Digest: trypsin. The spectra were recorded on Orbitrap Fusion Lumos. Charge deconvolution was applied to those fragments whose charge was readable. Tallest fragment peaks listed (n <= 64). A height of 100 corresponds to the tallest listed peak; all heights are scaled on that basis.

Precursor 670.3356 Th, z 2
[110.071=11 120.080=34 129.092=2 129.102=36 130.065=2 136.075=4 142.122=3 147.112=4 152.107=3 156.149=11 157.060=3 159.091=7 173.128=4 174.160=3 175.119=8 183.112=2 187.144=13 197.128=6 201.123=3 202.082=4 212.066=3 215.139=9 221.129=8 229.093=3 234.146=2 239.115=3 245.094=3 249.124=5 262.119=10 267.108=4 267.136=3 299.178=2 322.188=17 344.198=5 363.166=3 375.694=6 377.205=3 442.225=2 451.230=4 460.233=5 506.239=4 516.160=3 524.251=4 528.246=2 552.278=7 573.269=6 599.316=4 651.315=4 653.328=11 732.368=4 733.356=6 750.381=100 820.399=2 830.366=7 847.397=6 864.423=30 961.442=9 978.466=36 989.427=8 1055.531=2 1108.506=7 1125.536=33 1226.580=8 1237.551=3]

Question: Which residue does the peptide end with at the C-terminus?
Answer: R, arginine.

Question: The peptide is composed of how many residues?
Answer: Residues: 11.

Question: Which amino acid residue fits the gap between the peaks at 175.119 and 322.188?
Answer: The gap equals 147.069 and corresponds to phenylalanine (F), which has a residue mass of 147.068.

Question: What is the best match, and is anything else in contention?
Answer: LTFNNPTTEFR
Confidence: 99%

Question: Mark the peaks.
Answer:
- y1 +R, 175.119
- y2 +F, 322.188
- y3 +E, 451.230
- y4 +T, 552.278
- y5 +T, 653.328
- y6 +P, 750.381
- y6(2+), 375.694
- y7 +N, 864.423
- y8 +N, 978.466
- y9 +F, 1125.536
- y10 +T, 1226.580
- b2 +LT, 215.139
- y6-H2O, 732.368
- y6-NH3, 733.356
- y7-NH3, 847.397
- y8-NH3, 961.442
- y9-NH3, 1108.506
- b2-H2O, 197.128
- b3-H2O, 344.198
- b5-NH3, 573.269
- a2, 187.144
- int(TF-CO), 221.129
- int(NN), 229.093
- int(TF), 249.124
- int(FN), 262.119
- int(TFN), 363.166
- immonium F, 120.080

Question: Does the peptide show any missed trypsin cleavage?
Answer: No missed cleavages.

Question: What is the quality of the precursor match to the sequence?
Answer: We calculate m/z 670.3357, so the error is -0.1 ppm.